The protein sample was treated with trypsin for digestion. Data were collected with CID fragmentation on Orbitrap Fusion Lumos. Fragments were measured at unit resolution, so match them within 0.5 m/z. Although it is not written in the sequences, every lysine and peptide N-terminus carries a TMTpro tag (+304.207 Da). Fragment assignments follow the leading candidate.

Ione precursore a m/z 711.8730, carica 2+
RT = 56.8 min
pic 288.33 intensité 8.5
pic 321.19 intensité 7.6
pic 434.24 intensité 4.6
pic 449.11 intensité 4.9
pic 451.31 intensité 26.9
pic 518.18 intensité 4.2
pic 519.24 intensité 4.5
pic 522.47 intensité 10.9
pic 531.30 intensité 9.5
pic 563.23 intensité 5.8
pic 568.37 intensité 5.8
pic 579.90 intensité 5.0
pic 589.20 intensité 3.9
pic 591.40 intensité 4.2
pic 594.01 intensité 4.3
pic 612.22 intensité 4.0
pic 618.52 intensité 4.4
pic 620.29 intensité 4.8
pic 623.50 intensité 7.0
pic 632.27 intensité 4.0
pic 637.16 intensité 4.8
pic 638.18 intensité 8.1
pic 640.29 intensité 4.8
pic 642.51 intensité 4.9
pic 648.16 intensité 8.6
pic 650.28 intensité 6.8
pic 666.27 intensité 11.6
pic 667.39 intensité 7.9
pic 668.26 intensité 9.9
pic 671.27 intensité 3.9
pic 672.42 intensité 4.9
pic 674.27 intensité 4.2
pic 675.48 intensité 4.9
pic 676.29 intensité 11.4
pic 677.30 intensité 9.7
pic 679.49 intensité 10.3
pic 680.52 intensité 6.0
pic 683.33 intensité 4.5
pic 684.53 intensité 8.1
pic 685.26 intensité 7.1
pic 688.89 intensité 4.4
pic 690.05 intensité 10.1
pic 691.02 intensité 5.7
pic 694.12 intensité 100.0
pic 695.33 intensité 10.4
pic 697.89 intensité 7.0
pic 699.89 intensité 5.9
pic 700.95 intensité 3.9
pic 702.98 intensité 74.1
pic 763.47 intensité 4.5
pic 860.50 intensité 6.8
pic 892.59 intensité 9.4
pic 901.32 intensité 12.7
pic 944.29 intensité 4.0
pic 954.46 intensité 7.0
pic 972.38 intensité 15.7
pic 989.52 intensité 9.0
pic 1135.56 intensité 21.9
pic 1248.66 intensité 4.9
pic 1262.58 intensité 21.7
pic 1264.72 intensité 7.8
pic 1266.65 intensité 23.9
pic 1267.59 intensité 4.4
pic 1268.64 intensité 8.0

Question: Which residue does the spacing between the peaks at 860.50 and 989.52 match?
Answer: The match is glutamate (E): gap 129.02, residue mass 129.04.

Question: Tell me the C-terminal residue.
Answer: R (arginine).

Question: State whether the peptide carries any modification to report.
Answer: No, there is none to report.

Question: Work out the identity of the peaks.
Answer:
y2	288.33
y4	531.30
y7	860.50
y8	989.52
b1	434.24
b2	563.23
b3	650.28
b4	763.47
b5	892.59
b7	1135.56
b8	1248.66
b3-H2O	632.27
prec-H2O++	702.98

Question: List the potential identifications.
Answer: EESLENEIR
Certainty: firm
Lower-ranked matches: none

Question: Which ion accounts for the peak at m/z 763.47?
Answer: m/z 763.47 corresponds to b4, i.e. the first 4 residues (EESL), charge 1+.

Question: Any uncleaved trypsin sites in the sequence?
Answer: Missed cleavages: none.

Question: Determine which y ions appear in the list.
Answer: y2, y4, y7 and y8.

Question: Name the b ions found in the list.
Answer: b1, b2, b3, b4, b5, b7 and b8.